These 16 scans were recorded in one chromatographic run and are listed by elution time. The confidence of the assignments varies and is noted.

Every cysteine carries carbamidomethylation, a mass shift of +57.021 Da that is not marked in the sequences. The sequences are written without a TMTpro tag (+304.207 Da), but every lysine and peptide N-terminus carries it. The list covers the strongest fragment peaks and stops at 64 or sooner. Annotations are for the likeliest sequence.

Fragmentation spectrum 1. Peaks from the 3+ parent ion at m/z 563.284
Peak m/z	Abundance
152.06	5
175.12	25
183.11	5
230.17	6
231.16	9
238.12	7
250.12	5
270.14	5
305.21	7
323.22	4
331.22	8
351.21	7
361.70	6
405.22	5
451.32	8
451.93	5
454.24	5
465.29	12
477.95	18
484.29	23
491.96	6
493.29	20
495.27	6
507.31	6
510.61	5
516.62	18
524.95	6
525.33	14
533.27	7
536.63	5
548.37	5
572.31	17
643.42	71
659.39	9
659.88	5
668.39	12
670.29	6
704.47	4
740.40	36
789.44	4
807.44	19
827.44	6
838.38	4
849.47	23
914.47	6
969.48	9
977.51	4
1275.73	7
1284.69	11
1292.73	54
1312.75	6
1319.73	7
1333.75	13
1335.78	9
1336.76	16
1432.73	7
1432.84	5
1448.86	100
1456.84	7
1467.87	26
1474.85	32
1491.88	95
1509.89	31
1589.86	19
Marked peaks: 175.12 y1 | 231.16 b1++ | 305.21 intact tag | 331.22 y2 | 454.24 b5-H2O++ | 507.31 y4-H2O | 525.33 y4 | 533.27 b7-H3PO4++ | 643.42 b3-H3PO4 | 849.47 y8-H3PO4
Best match: RLS[Phospho]PSAS[Phospho]PPRR
P(correct): 60%
Lower-ranked matches: RLS[Phospho]PS[Phospho]ASPPRR - 40%
Protein: Serine/arginine repetitive matrix protein 1 (Srrm1, Q52KI8)

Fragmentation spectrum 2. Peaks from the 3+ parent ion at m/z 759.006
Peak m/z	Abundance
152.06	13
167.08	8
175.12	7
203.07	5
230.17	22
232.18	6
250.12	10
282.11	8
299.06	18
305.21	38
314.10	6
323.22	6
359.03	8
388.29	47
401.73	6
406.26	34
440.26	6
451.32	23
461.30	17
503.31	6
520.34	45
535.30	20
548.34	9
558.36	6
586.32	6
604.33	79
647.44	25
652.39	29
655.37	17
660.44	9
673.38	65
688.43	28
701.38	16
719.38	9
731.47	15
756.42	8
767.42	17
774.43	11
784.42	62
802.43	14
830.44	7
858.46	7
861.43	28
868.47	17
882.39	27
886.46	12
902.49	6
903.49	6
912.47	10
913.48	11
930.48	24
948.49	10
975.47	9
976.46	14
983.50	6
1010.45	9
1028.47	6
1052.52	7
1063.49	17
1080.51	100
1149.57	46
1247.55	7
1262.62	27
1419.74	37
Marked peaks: 203.07 y2-NH3 | 305.21 intact tag | 406.26 b1 | 535.30 b2 | 604.33 b3-H3PO4 | 652.39 y3 | 701.38 b4-H3PO4 | 767.42 y4 | 802.43 b5-H3PO4 | 868.47 y5 | 882.39 b5-H2O | 930.48 b6-H3PO4 | 983.50 y6 | 1010.45 b6-H2O | 1028.47 b6 | 1052.52 y7-H3PO4 | 1149.57 y8-H3PO4 | 1247.55 y8
Best match: TES[Phospho]PTQPS[Phospho]DTDKNS
P(correct): 95%
Modified residues: phosphorylation on S3 and phosphorylation on S8; Chemical formula: C75[13C]14H147N19[15N]4O41P2; Protein: U3 small nucleolar RNA-associated protein 15 homolog (Utp15, Q8C7V3); Stretches of unproven order: S3-Q6, P7-S8, K12-S14

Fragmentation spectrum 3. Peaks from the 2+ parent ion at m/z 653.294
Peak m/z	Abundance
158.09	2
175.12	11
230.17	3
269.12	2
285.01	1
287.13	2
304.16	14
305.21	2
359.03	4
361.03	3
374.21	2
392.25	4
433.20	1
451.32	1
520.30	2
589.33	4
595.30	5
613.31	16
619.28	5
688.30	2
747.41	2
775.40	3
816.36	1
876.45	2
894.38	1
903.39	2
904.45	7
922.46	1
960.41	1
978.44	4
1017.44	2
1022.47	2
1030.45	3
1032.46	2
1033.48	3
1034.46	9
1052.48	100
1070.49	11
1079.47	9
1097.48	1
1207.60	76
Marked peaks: 158.09 y1-NH3 | 175.12 y1 | 287.13 y2-NH3 | 304.16 y2 | 305.21 intact tag | 392.25 b1 | 433.20 y3 | 520.30 b2 | 589.33 b3-H3PO4 | 619.28 y4 | 688.30 y5-H3PO4 | 775.40 b4-H3PO4 | 816.36 y6-H3PO4 | 904.45 b5-H3PO4
Best match: SQS[Phospho]WEER
P(correct): 99%
Modified residues: phosphorylation on S3; Chemical formula: C46[13C]7H82N13[15N]2O21P; Protein: GRB10-interacting GYF protein 2 (Gigyf2, Q6Y7W8); Stretches of unproven order: none

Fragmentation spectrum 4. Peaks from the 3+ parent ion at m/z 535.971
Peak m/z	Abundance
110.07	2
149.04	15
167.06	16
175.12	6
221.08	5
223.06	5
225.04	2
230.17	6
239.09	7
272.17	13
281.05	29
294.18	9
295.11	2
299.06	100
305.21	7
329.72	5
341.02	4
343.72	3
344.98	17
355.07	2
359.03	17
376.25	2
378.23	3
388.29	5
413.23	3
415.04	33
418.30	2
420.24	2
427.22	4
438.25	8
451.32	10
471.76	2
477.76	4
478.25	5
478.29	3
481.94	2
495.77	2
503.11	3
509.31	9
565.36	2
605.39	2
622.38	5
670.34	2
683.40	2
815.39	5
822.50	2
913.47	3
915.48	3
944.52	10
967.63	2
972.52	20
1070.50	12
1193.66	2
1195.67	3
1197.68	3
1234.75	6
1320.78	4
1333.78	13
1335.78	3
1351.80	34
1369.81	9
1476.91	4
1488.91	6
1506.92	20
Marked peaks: 294.18 b3-H3PO4++ | 305.21 intact tag | 343.72 b4-H3PO4++ | 427.22 b5-H2O++ | 451.32 y1 | 565.36 y2 | 622.38 y3 | 822.50 y5
Best match: RGS[Phospho]VSLGNK
P(correct): 90%
Modified residues: phosphorylation on S3; Chemical formula: C53[13C]14H119N16[15N]4O22P; Protein: Sorbitol dehydrogenase (Sord, Q64442); Stretches of unproven order: R1-V4, S5-L6

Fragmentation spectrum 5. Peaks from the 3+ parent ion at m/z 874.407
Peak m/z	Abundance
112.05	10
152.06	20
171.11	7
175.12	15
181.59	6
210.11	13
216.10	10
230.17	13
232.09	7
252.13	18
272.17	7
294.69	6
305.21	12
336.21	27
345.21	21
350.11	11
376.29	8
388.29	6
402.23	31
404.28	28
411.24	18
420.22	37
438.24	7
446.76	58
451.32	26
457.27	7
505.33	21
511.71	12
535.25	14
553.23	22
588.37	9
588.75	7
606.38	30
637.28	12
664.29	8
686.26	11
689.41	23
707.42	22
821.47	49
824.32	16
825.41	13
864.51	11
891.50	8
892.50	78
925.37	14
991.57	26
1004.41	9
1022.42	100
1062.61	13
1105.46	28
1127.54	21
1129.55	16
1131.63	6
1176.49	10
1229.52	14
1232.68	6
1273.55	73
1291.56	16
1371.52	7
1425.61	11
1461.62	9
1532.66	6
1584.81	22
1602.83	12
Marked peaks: 171.11 internal AV | 175.12 y1 | 216.10 internal TN | 305.21 intact tag | 350.11 internal PAT[Phospho] | 376.29 a1 | 404.28 b1 | 420.22 y4 | 505.33 b2 | 511.71 y9++ | 535.25 y5 | 553.23 y10-H3PO4++ | 588.37 b3-H2O | 588.75 y11-H3PO4++ | 606.38 b3 | 637.28 y12-H3PO4++ | 664.29 y6 | 686.26 y12++ | 689.41 b4-H2O | 707.42 b4 | 821.47 b5 | 824.32 y7 | 864.51 a6 | 892.50 b6 | 925.37 y8 | 991.57 b7 | 1004.41 y9-H2O | 1022.42 y9 | 1062.61 b8 | 1105.46 y10-H3PO4 | 1131.63 b9-H2O | 1176.49 y11-H3PO4 | 1232.68 b10-H2O | 1273.55 y12-H3PO4 | 1371.52 y12 | 1461.62 y14-H3PO4 | 1532.66 y15-H3PO4
Best match: VTTTNAVASTPAT[Phospho]PTCEDASSR
P(correct): 99%
Modified residues: phosphorylation on T13; Chemical formula: C97[13C]7H175N28[15N]2O44PS; Protein: DDB1- and CUL4-associated factor 5 (Dcaf5, Q80T85); Stretches of unproven order: S9-T10, P11-T13, A19-S21

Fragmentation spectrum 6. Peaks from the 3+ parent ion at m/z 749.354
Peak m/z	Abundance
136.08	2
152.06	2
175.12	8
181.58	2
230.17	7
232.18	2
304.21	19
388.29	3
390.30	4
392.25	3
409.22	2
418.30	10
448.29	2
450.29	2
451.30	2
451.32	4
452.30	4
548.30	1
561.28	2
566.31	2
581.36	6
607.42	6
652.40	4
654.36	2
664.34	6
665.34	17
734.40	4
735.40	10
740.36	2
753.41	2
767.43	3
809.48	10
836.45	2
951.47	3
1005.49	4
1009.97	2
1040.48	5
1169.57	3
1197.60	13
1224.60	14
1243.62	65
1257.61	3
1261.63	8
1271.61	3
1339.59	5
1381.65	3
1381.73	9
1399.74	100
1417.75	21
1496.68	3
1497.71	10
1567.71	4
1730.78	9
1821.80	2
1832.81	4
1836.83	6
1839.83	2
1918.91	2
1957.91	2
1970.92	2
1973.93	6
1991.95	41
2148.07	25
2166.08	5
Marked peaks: 136.08 imm(Y) | 175.12 y1 | 304.21 y2++ | 390.30 a1 | 418.30 b1 | 581.36 b2 | 607.42 y2 | 652.40 b3 | 767.43 b4 | 809.48 y4 | 836.45 b5-H3PO4 | 951.47 b6-H3PO4 | 1197.60 y8 | 1339.59 b10-H3PO4 | 1381.65 y10-H3PO4 | 1496.68 y11-H3PO4 | 1567.71 y12-H3PO4 | 1730.78 y13-H3PO4
Best match: LYADS[Phospho]DSGEDSDKR
P(correct): 99%
Modified residues: phosphorylation on S5; Chemical formula: C78[13C]14H147N20[15N]4O38P; Protein: Kinesin-like protein KIF1C (Kif1c, O35071); Stretches of unproven order: S5-D6, S7-D10, S11-D12

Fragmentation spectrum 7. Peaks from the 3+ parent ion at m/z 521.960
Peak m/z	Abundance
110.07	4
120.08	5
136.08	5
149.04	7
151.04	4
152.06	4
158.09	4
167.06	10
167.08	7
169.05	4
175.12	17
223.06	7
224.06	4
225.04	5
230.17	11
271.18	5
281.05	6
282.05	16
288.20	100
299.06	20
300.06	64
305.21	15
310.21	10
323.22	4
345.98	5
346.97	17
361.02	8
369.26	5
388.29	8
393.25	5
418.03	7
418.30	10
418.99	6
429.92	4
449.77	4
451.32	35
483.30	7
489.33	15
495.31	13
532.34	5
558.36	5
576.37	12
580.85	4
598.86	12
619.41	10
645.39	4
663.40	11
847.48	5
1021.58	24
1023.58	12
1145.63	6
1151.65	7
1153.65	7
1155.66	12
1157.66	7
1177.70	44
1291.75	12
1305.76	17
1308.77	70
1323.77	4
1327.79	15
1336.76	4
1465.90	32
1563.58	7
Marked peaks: 305.21 intact tag | 310.21 y3++ | 418.30 b1 | 451.32 y1 | 489.33 b2 | 558.36 b3-H2O | 576.37 b3 | 619.41 y3 | 645.39 b4-H2O | 663.40 b4 | 847.48 b6-H3PO4
Best match: IASSTT[Phospho]PAK
P(correct): 70%
Lower-ranked matches: IASST[Phospho]TPAK - 15%
Protein: E3 ubiquitin-protein ligase RBBP6 (Rbbp6, P97868)

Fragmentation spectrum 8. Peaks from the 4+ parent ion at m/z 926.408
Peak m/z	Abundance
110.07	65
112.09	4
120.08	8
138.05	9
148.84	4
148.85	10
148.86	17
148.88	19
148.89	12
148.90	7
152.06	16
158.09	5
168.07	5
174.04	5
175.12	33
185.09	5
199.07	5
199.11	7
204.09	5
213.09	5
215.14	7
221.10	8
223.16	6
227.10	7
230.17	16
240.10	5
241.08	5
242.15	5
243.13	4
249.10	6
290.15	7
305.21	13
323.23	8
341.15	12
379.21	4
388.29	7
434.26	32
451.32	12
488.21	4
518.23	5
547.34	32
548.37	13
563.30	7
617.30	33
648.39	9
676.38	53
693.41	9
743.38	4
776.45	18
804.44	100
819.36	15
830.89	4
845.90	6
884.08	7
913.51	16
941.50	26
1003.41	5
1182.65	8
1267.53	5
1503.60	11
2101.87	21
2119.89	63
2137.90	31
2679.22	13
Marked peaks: 110.07 imm(H) | 112.09 imm(R-NH3) | 120.08 imm(F) | 158.09 y1-NH3 | 175.12 y1 | 185.09 internal DP-CO | 199.11 internal PE-CO | 213.09 internal DP | 215.14 internal LE-CO | 227.10 internal PE | 242.15 internal IQ | 243.13 internal LE | 290.15 y2 | 305.21 intact tag | 341.15 internal PEN | 379.21 internal QHI | 434.26 b1 | 488.21 internal PENF | 518.23 y4 | 547.34 b2 | 617.30 y5 | 648.39 a3 | 676.38 b3 | 743.38 b10++ | 776.45 a4 | 804.44 b4 | 819.36 y7 | 913.51 a5 | 941.50 b5 | 1003.41 y9-H3PO4 | 1182.65 b7 | 2119.89 y18-H3PO4
Best match: ELEQHIQTSDPENFQSEERS[Phospho]DSDVNNDR
P(correct): 70%
Lower-ranked matches: ELEQHIQTSDPENFQS[Phospho]EERSDSDVNNDR - 15%
Protein: Ubiquitin carboxyl-terminal hydrolase 47 (Usp47, Q8BY87)

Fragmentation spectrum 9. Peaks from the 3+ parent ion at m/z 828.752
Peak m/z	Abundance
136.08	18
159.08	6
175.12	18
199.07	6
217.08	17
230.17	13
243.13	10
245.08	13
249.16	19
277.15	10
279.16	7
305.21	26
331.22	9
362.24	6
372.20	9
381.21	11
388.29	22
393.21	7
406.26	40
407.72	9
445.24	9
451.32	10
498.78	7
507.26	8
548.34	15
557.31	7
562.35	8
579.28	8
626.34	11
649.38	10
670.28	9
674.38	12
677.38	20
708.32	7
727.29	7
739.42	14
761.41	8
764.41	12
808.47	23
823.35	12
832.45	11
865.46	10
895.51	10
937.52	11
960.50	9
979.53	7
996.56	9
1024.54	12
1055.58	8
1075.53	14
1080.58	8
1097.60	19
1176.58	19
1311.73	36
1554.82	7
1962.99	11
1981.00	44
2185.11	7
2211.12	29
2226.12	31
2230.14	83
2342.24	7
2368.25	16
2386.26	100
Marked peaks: 175.12 y1 | 279.16 y4++ | 305.21 intact tag | 331.22 y2 | 406.26 b1 | 498.78 y9-H3PO4++ | 557.31 y4 | 626.34 y5-H3PO4 | 674.38 b4 | 739.42 y6-H3PO4 | 761.41 b5 | 832.45 b6 | 895.51 y8-H3PO4 | 960.50 b8 | 996.56 y9-H3PO4 | 1075.53 b9 | 1097.60 y10-H3PO4 | 1176.58 b10 | 1311.73 y12-H3PO4 | 1554.82 y15-H3PO4 | 1981.00 y20-H3PO4
Best match: TPGNSAGADTLTTGVIS[Phospho]PERR
P(correct): 99%
Modified residues: phosphorylation on S17; Chemical formula: C94[13C]7H172N29[15N]2O39P; Protein: Maternal embryonic leucine zipper kinase (Melk, Q61846); Stretches of unproven order: P2-N4, G7-A8, L11-S17, P18-E19

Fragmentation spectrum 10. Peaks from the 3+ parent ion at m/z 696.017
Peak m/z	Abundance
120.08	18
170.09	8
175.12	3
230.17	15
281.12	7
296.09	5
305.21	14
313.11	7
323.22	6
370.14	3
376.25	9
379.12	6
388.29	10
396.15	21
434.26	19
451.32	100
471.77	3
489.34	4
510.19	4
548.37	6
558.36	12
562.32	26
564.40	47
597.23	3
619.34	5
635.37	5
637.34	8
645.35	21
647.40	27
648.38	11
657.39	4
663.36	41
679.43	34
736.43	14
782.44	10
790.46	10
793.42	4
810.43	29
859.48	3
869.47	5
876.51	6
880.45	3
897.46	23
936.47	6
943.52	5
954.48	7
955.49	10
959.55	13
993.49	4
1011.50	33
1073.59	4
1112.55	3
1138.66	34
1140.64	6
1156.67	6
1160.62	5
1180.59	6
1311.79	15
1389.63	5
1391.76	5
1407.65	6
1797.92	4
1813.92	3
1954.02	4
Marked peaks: 120.08 imm(F) | 305.21 intact tag | 434.26 b1 | 451.32 y1 | 562.32 b2 | 564.40 y2 | 635.37 a3 | 645.35 b3-H2O | 663.36 b3 | 679.43 y3 | 782.44 a4 | 790.46 y4-NH3 | 810.43 b4 | 869.47 a5 | 876.51 y5-H3PO4 | 897.46 b5 | 936.47 b6-H2O | 954.48 b6 | 993.49 b7-H2O | 1011.50 b7 | 1112.55 b8
Best match: EQTFSGGTS[Phospho]QDIK
P(correct): 98%
Modified residues: phosphorylation on S9; Chemical formula: C74[13C]14H143N18[15N]4O33P; Protein: Thyroid hormone receptor-associated protein 3 (Thrap3, Q569Z6); Stretches of unproven order: S9-Q10

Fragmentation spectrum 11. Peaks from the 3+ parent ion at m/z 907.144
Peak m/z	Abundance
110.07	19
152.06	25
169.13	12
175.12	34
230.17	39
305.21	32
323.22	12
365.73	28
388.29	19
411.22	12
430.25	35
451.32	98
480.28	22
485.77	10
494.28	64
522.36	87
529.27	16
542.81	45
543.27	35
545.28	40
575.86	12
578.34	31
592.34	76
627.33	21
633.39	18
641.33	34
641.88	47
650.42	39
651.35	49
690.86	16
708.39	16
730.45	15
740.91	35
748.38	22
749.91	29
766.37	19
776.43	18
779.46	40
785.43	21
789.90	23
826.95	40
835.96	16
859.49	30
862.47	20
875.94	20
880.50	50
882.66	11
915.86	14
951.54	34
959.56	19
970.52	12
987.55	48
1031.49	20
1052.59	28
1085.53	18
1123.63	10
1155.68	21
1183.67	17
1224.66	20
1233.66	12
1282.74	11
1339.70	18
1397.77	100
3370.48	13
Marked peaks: 305.21 intact tag | 365.73 b4-H3PO4++ | 411.22 internal PVVD | 430.25 b5-H3PO4++ | 451.32 y1 | 494.28 b6-H3PO4++ | 522.36 y2 | 542.81 b7-H3PO4++ | 543.27 b6++ | 592.34 b8-H3PO4++ | 633.39 y3-NH3 | 641.33 b8++ | 641.88 b9-H3PO4++ | 650.42 y3 | 690.86 b9++ | 730.45 b4-H3PO4 | 748.38 b10++ | 749.91 b11-H3PO4++ | 779.46 y4 | 785.43 b12-H3PO4++ | 789.90 b11-H2O++ | 835.96 b13-H3PO4++ | 859.49 b5-H3PO4 | 875.94 b13-H2O++ | 880.50 y5 | 951.54 y6 | 987.55 b6-H3PO4 | 1052.59 y7 | 1085.53 b6 | 1123.63 y8 | 1183.67 b8-H3PO4 | 1224.66 y9 | 1282.74 b9-H3PO4 | 1339.70 y10 | 1397.77 b10-H3PO4
Best match: RSLS[Phospho]EQPVVDTATATEQAK
P(correct): 75%
Lower-ranked matches: RS[Phospho]LSEQPVVDTATATEQAK - 20%
Protein: Negative elongation factor E (Nelfe, P19426)

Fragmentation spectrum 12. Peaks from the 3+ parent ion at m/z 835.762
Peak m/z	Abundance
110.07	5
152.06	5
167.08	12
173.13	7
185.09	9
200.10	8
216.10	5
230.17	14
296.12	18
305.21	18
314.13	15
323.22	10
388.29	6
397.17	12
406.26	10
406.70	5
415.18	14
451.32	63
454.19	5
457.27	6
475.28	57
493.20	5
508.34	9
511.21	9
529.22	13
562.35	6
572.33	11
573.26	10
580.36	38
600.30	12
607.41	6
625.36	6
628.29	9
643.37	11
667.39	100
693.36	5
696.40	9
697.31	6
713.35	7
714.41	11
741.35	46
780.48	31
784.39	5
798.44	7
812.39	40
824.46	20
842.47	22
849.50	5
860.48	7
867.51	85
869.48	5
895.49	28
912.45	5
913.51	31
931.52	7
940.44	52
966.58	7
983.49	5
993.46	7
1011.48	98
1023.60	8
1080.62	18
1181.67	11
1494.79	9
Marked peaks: 167.08 internal PS-H2O | 185.09 internal PS | 200.10 internal AQ | 216.10 internal TGG | 296.12 internal PSE-H2O | 305.21 intact tag | 314.13 internal PSE | 406.26 b1 | 415.18 internal PSET | 451.32 y1 | 475.28 b2-H3PO4 | 529.22 internal PSETGG | 562.35 y2-H2O | 572.33 b3-H3PO4 | 573.26 b2 | 580.36 y2 | 643.37 b4-H3PO4 | 667.39 y3 | 713.35 a4 | 714.41 b5-H3PO4 | 741.35 b4 | 780.48 y4 | 784.39 a5 | 812.39 b5 | 842.47 b6-H3PO4 | 849.50 y5-H2O | 867.51 y5 | 912.45 a6 | 913.51 b7-H3PO4 | 940.44 b6 | 966.58 y6 | 983.49 a7 | 993.46 b7-H2O | 1011.48 b7 | 1023.60 y7 | 1080.62 y8 | 1181.67 y9 | 1494.79 y12
Best match: TS[Phospho]PAAQAPSETGGVSLSEK
P(correct): 99%
Modified residues: phosphorylation on S2; Chemical formula: C91[13C]14H176N23[15N]4O40P; Protein: Glutamine and serine-rich protein 1 (Qser1, A0A338P6K9); Stretches of unproven order: P3-A4, P8-E10

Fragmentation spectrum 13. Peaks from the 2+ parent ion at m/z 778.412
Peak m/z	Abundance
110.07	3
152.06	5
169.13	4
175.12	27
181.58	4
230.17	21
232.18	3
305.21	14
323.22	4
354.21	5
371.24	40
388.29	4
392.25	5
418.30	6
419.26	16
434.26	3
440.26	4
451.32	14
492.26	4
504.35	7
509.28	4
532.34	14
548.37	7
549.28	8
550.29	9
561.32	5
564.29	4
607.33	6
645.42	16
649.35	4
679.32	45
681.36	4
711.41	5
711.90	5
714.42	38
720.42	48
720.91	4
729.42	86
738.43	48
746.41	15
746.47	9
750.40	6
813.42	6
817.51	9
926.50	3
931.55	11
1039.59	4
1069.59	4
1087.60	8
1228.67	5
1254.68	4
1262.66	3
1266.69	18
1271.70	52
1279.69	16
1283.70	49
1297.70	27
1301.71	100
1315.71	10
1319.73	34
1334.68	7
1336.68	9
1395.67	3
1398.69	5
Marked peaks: 175.12 y1 | 305.21 intact tag | 354.21 y3-NH3 | 371.24 y3 | 419.26 b1 | 440.26 y4-H3PO4 | 504.35 a2 | 532.34 b2 | 645.42 b3 | 729.42 precursor-H3PO4++ | 746.47 b4 | 813.42 y8-H3PO4 | 817.51 b5 | 926.50 y9-H3PO4 | 931.55 b6 | 1039.59 y10-H3PO4 | 1087.60 b8-H3PO4
Best match: NLLTANSS[Phospho]PVR
P(correct): 95%
Lower-ranked matches: NLLTANS[Phospho]SPVR - 5%
Modified residues: phosphorylation on S8; Chemical formula: C57[13C]7H112N17[15N]2O23P; Protein: U3 small nucleolar RNA-associated protein 14 homolog B (Utp14b, Q6EJB6); Stretches of unproven order: S7-S8, P9-V10

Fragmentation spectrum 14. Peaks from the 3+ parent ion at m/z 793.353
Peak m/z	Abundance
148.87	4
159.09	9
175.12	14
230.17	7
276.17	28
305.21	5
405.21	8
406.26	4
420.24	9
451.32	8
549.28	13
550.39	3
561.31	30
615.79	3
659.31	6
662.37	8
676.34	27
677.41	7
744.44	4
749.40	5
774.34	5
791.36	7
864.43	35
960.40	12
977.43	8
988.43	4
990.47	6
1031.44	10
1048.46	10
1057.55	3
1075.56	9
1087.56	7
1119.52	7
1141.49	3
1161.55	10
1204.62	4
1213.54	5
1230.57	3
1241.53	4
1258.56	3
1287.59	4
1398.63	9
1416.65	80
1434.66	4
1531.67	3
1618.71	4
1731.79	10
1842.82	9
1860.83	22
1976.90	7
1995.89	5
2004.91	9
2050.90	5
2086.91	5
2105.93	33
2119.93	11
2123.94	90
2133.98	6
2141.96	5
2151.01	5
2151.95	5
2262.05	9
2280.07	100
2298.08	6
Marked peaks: 159.09 imm(W) | 175.12 y1 | 276.17 y2 | 305.21 intact tag | 405.21 y3 | 420.24 b1 | 549.28 b2 | 561.31 y4 | 615.79 y11-H3PO4++ | 659.31 y5-NH3 | 662.37 b3 | 676.34 y5 | 749.40 b4 | 774.34 y6-NH3 | 791.36 y6 | 864.43 b5 | 960.40 y8-NH3 | 977.43 y8 | 1031.44 y9-NH3 | 1048.46 y9 | 1119.52 b7-H3PO4 | 1161.55 y10 | 1230.57 y11-H3PO4 | 1416.65 y12-H3PO4 | 1531.67 y13-H3PO4 | 1618.71 y14-H3PO4 | 1731.79 y15-H3PO4 | 1860.83 y16-H3PO4 | 2004.91 b15-H3PO4
Best match: DELSDWS[Phospho]LAGEDDRETR
P(correct): 99%
Modified residues: phosphorylation on S7; Chemical formula: C89[13C]7H150N25[15N]2O41P; Protein: RNA-binding protein FXR1 (Fxr1, Q61584); Stretches of unproven order: W6-S7, G10-E11

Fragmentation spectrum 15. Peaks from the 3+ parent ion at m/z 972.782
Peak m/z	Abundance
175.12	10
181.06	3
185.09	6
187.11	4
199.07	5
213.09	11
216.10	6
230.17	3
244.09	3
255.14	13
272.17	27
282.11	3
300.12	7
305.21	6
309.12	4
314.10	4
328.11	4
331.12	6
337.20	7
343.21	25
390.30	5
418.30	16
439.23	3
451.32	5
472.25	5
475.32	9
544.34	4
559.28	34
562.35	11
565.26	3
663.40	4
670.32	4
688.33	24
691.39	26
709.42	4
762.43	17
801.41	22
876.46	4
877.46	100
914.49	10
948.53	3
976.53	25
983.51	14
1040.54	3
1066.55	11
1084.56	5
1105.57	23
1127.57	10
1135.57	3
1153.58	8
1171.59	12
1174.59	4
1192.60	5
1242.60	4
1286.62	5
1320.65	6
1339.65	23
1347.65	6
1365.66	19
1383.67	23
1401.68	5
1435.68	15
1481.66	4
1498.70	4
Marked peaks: 175.12 y1 | 185.09 internal DP-CO | 213.09 internal DP | 216.10 internal SQ | 244.09 internal QD | 255.14 y2-NH3 | 272.17 y2 | 282.11 internal PDS-H2O | 300.12 internal PDS | 305.21 intact tag | 328.11 internal DPD | 331.12 internal SQD | 343.21 y3 | 390.30 a1 | 418.30 b1 | 472.25 y4 | 475.32 b2 | 544.34 b3-H2O | 559.28 y5 | 562.35 b3 | 663.40 a4 | 670.32 y6-H2O | 688.33 y6 | 691.39 b4 | 762.43 b5 | 801.41 y7 | 877.46 b6 | 914.49 y8 | 948.53 a7 | 976.53 b7 | 983.51 y9-H3PO4 | 1084.56 y10-H3PO4 | 1105.57 b8 | 1171.59 y11-H3PO4 | 1174.59 b9-H2O | 1192.60 b9 | 1286.62 y12-H3PO4 | 1320.65 b10 | 1383.67 y13-H3PO4 | 1435.68 b11 | 1481.66 y13 | 1498.70 y14-H3PO4
Best match: LGSEADVESQDPDSTS[Phospho]LLESEAPR
P(correct): 90%
Lower-ranked matches: LGSEADVESQDPDST[Phospho]SLLESEAPR - 5%
Modified residues: phosphorylation on S16; Chemical formula: C111[13C]7H192N29[15N]2O52P; Stretches of unproven order: P12-S16

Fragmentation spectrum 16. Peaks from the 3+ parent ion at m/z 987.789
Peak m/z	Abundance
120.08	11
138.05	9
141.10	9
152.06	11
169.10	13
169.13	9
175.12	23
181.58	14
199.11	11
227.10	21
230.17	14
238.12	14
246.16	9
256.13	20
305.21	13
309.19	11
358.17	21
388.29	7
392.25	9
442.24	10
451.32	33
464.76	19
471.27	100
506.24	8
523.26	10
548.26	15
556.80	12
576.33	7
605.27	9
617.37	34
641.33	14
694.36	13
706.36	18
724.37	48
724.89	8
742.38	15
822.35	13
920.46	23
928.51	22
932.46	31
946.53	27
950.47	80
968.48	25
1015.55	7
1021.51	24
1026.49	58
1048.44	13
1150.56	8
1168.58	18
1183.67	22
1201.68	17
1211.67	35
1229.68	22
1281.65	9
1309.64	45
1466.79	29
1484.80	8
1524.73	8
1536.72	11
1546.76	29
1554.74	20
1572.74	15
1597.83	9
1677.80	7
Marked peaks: 120.08 imm(F) | 141.10 internal PA-CO | 169.10 internal PA | 175.12 y1 | 199.11 internal PE-CO | 227.10 internal PE | 238.12 internal PAS-H2O | 246.16 y2 | 256.13 internal PAS | 305.21 intact tag | 309.19 b3-H3PO4++ | 358.17 b3++ | 392.25 b1 | 464.76 b6-H3PO4++ | 471.27 y5 | 548.26 b7-H2O++ | 556.80 b8-H3PO4++ | 605.27 internal PASMFA | 617.37 b3-H3PO4 | 724.37 y8-H3PO4 | 822.35 y8 | 928.51 b6-H3PO4 | 950.47 y10-H3PO4 | 1015.55 b7-H3PO4 | 1021.51 y11-H3PO4 | 1026.49 b6 | 1048.44 y10 | 1168.58 y12-H3PO4 | 1211.67 b9-H3PO4 | 1281.65 a9 | 1309.64 b9 | 1466.79 b12-H3PO4 | 1546.76 b12-H2O | 1554.74 y16-H3PO4 | 1597.83 b13-H3PO4 | 1677.80 b13-H2O
Best match: SRS[Phospho]PVDSPVPASMFAPEPSS[Phospho]PGAAR
P(correct): 90%
Lower-ranked matches: SRS[Phospho]PVDSPVPASMFAPEPS[Phospho]SPGAAR - 10%
Modified residues: phosphorylation on S3 and phosphorylation on S20; Chemical formula: C115[13C]7H196N32[15N]2O45P2S; Protein: GTP-binding protein 1 (Gtpbp1, O08582); Stretches of unproven order: R2-S3, P4-D6, S7-V9, P10-A15, P16-E17, P18-S20, P21-A23

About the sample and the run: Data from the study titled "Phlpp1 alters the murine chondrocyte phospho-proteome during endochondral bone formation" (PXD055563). The sample under study is from Mus musculus. Digestion was done with trypsin. Acquisition instrument: Orbitrap Fusion Lumos.